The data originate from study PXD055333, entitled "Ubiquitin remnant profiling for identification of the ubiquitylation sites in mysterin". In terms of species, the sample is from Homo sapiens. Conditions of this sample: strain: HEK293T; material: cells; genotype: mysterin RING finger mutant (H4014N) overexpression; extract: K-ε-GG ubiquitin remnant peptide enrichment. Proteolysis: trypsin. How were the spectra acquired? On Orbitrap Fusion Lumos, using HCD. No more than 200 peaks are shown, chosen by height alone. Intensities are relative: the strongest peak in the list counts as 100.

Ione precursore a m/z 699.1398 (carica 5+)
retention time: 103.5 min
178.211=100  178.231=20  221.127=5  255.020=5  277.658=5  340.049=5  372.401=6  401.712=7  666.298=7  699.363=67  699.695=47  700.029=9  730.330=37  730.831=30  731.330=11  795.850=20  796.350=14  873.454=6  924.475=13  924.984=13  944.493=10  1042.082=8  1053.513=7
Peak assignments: {"666.298": "y12++", "730.330": "y14++ +GA", "795.850": "y15++ +M", "730.831": "y14++ isotope", "731.330": "y14++ 2nd isotope", "796.350": "y15++ isotope"}
Leading candidate: ELAQQIQK(+114.04)VVMALGDYMGASC(+57.02)HAC(+57.02)IGGTNVR
Confidence: tentative
Alternative assignments: n/a